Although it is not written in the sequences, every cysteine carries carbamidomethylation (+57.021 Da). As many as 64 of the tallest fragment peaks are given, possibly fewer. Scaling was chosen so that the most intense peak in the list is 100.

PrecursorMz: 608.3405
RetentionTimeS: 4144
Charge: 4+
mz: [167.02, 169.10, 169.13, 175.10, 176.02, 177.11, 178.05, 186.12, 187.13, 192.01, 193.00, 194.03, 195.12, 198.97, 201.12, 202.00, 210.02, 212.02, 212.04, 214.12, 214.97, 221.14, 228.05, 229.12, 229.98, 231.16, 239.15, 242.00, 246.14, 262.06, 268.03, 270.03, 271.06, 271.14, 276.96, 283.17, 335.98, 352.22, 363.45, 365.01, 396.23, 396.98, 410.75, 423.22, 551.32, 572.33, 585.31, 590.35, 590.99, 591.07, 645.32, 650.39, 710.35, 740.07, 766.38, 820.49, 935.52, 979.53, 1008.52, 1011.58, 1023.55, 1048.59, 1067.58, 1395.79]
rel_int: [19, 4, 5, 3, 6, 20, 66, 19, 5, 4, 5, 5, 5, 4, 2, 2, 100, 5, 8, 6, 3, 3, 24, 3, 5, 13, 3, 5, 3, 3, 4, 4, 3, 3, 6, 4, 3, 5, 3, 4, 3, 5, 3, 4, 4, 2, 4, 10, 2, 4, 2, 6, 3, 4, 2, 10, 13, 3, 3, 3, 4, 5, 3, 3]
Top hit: NVGIGKDHTIFSLIDGLVKFEK
Confidence: 90%
Modified residues: none
Chemical formula: C112H180N28O32
Error: +0.4 ppm
Share of listed intensity explained: 15%
Backbone bonds with an ion: 9 of 21
Neutral mass: 2429.333 Da
Order taken from the database: N1-V2, I4-I10, F11-L13, G16-L17, F20-K22
Ion assignments:
a2	186.12
b2	214.12
b3	271.14
y7(2+)	410.75
y3	423.22
y4	551.32
y5	650.39
y7	820.49
y8	935.52
y9	1048.59
y12	1395.79

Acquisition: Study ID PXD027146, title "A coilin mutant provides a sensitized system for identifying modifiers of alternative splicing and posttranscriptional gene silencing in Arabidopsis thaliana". Biological source: Arabidopsis thaliana. Recorded for this sample: strain: Col-0; material: seedlings; time: 2 weeks old. Enzymatic digestion was performed using trypsin. The instrument in this experiment was Q Exactive; ions were fragmented by HCD.